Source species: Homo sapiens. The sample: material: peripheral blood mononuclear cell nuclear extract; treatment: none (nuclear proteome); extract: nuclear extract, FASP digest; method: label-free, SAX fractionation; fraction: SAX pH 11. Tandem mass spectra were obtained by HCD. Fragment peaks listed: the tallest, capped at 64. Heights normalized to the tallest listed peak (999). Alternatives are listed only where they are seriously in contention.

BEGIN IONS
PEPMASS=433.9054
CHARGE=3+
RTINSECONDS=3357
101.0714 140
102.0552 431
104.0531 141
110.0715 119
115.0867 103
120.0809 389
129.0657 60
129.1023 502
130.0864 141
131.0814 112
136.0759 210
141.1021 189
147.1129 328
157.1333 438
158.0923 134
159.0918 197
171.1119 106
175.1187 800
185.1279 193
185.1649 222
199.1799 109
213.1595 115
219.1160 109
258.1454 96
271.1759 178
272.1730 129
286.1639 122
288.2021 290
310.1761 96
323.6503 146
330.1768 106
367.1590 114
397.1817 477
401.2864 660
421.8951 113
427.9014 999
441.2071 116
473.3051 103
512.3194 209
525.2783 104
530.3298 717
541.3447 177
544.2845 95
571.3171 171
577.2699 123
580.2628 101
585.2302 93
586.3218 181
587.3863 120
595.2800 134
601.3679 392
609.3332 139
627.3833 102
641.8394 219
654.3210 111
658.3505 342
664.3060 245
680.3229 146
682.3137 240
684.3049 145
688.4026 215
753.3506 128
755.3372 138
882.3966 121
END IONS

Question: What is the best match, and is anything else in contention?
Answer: {"QERPTSAELLR": "very strong, 99%"}

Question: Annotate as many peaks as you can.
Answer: a1 101.0714, E immonium 102.0552, y1-NH3 158.0923, y1 175.1187, y2-NH3 271.1759, y2 288.2021, b3-NH3 397.1817, y3 401.2864, parent-H2O^3 427.9014, b8-H2O^2 441.2071, y4-H2O 512.3194, y4 530.3298, y10^2 586.3218, b5-NH3 595.2800, y5 601.3679, b6-NH3 682.3137, y6 688.4026, b7-NH3 753.3506, b8-NH3 882.3966

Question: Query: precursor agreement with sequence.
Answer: By calculation the m/z is 433.9054, which means an error of +0.1 ppm.

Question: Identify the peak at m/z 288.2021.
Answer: m/z 288.2021 is labelled y2, which refers to the last 2 residues (LR), charge 1+.